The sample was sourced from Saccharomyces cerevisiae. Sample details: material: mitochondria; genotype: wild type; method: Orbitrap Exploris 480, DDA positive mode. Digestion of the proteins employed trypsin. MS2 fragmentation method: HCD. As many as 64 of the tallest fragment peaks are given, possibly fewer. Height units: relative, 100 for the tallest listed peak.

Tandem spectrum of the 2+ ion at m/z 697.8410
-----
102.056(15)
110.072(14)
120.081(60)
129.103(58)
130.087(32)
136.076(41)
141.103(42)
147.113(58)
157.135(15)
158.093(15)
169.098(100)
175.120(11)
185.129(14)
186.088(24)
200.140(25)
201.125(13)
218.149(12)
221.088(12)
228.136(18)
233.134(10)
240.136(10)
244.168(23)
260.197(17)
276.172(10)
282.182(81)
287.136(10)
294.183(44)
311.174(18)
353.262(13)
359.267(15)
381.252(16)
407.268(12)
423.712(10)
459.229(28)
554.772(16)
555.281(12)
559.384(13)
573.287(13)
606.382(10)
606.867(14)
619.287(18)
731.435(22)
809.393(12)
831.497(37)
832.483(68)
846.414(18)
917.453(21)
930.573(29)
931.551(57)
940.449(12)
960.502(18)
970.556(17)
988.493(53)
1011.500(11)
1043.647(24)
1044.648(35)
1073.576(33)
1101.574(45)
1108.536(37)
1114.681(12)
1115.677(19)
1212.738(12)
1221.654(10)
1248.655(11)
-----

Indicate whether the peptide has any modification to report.
Negative.

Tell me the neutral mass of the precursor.
The neutral mass is 1393.667 Da, from (m/z − 1.00728) × 2.

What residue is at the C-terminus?
The residue is lysine (K).

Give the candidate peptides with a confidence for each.
NATPAMDTFLDAK
Confidence: firm

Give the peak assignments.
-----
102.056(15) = none
110.072(14) = none
120.081(60) = F immonium
129.103(58) = y1-H2O
130.087(32) = y1-NH3
136.076(41) = none
141.103(42) = none
147.113(58) = y1
157.135(15) = none
158.093(15) = a2
169.098(100) = none
175.120(11) = none
185.129(14) = none
186.088(24) = b2
200.140(25) = y2-H2O
201.125(13) = y2-NH3
218.149(12) = y2
221.088(12) = none
228.136(18) = none
233.134(10) = none
240.136(10) = none
244.168(23) = none
260.197(17) = none
276.172(10) = none
282.182(81) = none
287.136(10) = b3
294.183(44) = none
311.174(18) = none
353.262(13) = none
359.267(15) = none
381.252(16) = none
407.268(12) = none
423.712(10) = none
459.229(28) = none
554.772(16) = y10²⁺
555.281(12) = none
559.384(13) = none
573.287(13) = none
606.382(10) = none
606.867(14) = none
619.287(18) = none
731.435(22) = none
809.393(12) = none
831.497(37) = none
832.483(68) = none
846.414(18) = none
917.453(21) = none
930.573(29) = none
931.551(57) = none
940.449(12) = y8
960.502(18) = none
970.556(17) = none
988.493(53) = none
1011.500(11) = y9
1043.647(24) = none
1044.648(35) = none
1073.576(33) = none
1101.574(45) = none
1108.536(37) = y10
1114.681(12) = none
1115.677(19) = none
1212.738(12) = none
1221.654(10) = none
1248.655(11) = none
-----

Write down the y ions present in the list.
y1, y2, y8, y9 and y10.

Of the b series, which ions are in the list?
b2 and b3.

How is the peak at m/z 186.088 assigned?
The identity of the m/z 186.088 peak is b2: the first 2 residues (NA), charge 1+.